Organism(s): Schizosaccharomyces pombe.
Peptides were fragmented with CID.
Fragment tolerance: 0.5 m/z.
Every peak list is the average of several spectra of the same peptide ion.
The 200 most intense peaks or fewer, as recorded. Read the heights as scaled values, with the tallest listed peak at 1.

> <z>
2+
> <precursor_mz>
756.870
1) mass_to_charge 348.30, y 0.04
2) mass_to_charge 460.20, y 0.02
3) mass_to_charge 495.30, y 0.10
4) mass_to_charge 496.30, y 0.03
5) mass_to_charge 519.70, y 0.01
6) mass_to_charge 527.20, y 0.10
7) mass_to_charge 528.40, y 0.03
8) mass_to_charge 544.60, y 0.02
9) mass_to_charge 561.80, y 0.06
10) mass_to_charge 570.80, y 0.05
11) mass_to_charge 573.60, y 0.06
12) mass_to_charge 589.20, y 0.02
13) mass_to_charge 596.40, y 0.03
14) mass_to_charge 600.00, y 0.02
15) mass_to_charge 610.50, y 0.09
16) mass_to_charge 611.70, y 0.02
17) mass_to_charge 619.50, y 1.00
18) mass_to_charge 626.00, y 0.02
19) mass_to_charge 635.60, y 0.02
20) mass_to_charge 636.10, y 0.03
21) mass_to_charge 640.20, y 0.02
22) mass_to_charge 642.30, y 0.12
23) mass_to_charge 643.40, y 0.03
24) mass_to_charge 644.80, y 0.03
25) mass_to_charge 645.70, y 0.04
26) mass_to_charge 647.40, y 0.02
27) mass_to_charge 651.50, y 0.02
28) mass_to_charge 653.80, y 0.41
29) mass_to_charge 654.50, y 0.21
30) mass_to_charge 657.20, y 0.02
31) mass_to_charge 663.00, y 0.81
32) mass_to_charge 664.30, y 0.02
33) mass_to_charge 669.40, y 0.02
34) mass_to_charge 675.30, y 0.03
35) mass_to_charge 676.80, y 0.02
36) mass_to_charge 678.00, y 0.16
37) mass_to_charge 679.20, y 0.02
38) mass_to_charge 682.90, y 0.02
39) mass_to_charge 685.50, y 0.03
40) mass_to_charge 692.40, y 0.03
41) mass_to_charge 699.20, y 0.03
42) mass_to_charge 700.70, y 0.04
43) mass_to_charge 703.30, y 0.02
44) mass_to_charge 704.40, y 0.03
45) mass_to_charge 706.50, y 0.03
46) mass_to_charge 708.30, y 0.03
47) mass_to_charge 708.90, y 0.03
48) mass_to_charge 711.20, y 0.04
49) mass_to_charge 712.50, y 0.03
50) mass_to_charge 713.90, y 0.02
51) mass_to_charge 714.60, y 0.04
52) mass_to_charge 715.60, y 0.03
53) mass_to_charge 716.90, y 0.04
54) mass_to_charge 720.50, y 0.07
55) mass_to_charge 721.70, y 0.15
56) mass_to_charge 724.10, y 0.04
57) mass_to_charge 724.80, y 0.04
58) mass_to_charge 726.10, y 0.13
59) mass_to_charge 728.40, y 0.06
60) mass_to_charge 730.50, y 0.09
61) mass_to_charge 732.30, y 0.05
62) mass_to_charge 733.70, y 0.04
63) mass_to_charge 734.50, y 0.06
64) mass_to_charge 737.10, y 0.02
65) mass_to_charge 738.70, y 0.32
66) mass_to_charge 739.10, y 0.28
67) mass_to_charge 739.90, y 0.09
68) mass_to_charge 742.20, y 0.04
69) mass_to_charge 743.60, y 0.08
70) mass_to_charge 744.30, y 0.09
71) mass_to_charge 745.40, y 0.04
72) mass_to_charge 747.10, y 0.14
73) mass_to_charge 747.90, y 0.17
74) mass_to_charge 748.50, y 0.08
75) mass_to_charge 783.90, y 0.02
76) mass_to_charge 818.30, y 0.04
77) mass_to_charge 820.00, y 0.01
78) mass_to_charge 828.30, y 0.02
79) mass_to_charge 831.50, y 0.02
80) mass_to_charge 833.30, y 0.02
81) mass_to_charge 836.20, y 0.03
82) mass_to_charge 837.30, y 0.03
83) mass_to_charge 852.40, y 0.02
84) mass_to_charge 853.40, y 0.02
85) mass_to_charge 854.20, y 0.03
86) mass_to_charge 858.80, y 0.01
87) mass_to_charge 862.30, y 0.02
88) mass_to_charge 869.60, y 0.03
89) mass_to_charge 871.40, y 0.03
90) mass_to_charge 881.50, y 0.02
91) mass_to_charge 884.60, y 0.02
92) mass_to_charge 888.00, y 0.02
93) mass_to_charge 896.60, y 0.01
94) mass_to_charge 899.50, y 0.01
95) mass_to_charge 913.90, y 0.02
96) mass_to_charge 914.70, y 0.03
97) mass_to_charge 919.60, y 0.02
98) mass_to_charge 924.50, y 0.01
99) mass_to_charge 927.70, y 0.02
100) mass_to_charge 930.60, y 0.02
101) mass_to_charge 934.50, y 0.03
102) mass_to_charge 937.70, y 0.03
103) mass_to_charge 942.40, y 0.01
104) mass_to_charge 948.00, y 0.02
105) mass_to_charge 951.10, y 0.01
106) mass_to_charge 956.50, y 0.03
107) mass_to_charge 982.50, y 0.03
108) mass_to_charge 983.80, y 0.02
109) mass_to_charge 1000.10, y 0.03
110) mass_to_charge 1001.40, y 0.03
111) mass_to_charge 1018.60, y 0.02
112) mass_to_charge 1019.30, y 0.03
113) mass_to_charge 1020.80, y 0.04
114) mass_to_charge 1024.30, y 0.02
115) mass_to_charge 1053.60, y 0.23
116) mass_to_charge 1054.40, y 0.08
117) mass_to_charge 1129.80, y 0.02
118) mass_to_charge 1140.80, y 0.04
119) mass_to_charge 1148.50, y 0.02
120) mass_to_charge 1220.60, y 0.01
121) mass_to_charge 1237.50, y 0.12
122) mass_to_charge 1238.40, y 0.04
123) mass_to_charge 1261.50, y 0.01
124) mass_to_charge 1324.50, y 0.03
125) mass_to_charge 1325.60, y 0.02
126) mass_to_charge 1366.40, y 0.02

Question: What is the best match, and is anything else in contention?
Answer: STSPSPSNLFFNSK 99%

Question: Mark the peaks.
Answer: 348.30 [y(3)], 495.30 [y(4)], 642.30 [y(5)], 869.60 [y(7)], 956.50 [y(8)], 1053.60 [y(9)], 527.20 [y(9)²⁺], 1237.50 [y(11)], 619.50 [y(11)²⁺], 663.00 [y(12)²⁺], 460.20 [b(5)], 871.40 [b(9)], 1018.60 [b(10)], 852.40 [y(7)-NH3], 610.50 [y(11)-H2O²⁺], 653.80 [y(12)-H2O²⁺], 1001.40 [b(10)-NH3], 1148.50 [b(11)-NH3], 747.90 [precursor-H2O²⁺], 496.30 [y(4)+i], 643.40 [y(5)+i], 1054.40 [y(9)+i], 1238.40 [y(11)+i]

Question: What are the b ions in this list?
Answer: b5, b9 and b10.

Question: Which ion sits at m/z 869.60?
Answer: Assignment for m/z 869.60: y(7), i.e. the last 7 residues (NLFFNSK), charge 1+.

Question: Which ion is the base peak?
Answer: m/z 619.50 represents y(11)²⁺, namely the last 11 residues (PSPSNLFFNSK), charge 2+.

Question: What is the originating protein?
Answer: Uncharacterized protein C3H7.13 (SPBC3H7.13, O74388), residues 36 to 49.